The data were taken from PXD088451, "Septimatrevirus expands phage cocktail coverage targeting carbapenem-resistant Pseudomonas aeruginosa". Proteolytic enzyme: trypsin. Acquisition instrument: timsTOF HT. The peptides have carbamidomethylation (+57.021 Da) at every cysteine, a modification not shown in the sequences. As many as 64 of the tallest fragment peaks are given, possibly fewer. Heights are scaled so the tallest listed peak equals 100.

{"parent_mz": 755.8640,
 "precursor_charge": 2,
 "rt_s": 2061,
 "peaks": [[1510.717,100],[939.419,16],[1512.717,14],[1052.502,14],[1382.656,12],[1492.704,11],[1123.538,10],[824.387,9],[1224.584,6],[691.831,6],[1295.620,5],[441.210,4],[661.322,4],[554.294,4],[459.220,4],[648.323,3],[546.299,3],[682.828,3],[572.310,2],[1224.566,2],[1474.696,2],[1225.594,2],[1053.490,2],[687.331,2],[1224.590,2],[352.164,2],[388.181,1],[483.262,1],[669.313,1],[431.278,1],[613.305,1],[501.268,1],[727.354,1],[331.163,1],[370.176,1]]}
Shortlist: {"GASATALDYDDQKR": "confident, 99%"}
Modifications: none | Theoretical neutral mass: 1509.7059 Da | Measured neutral mass: 1509.713 Da | Order not shown by the fragments: Q12-R14
Peak labels:
ion	m/z
y3	431.278
y4	546.299
y5	661.322
y6	824.387
y7	939.419
y8	1052.502
y9	1123.538
y10	1224.584
y11	1295.620
y11++	648.323
y12	1382.656
y12++	691.831
y13++	727.354
b5	388.181
b6	459.220
b7	572.310
b8	687.331
y12-H2O++	682.828
b5-H2O	370.176
b6-H2O	441.210
b7-H2O	554.294
b8-H2O	669.313
precursor	1510.717
internal ASAT	331.163
y10 isotope	1225.594